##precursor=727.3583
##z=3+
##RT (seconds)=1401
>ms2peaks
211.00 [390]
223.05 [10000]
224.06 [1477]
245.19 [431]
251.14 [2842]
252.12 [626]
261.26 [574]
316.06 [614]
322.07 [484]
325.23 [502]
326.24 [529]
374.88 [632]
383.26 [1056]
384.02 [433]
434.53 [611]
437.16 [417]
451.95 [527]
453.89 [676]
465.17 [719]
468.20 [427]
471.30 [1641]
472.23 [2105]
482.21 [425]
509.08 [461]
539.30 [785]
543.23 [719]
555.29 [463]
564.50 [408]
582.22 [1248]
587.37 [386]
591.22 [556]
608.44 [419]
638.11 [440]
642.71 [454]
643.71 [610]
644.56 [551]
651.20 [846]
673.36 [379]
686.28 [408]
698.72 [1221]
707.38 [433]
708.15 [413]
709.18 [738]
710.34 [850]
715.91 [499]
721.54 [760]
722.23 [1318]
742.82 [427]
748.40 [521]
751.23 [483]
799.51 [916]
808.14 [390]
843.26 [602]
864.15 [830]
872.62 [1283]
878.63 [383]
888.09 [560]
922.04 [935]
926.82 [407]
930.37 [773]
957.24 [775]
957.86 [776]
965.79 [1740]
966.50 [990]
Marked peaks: 468.20: y3 +HRR | 555.29: y4 +S | 383.26: y6^2 +PL | 715.91: y11^2 | 808.14: y13^2 +LA | 872.62: y14^2 +E | 582.22: y14^3 | 965.79: y16^2 +AD | 698.72: y17^3 +Y | 251.14: b2 +SY | 322.07: b3 +A | 437.16: b4 +D | 223.05: a2
Peptide call: SYADELAEERNHPLSHRR
Confidence: confident, 99%
Formula: C91H142N32O31; Error: +0.5 ppm; Share of listed intensity explained: 39%; Bond coverage: 9 of 17; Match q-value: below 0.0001; Protein match: Fructosamine deglycase FrlB (frlB, O32157); Protein's organism: Bacillus subtilis; Observed mass: 2179.053 Da

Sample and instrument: Biological source: Bacillus subtilis subsp. subtilis NCIB 3610 = ATCC 6051 = DSM 10. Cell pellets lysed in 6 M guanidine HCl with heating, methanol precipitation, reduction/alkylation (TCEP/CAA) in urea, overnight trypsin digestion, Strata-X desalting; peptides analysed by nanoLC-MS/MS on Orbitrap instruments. Sample conditions: strain: NCIB 3610; material: pellicle biofilm cells; time: 28 h. enzyme=trypsin. Tandem mass spectra were obtained by HCD. The fragment scans are low resolution (about ±0.5 m/z).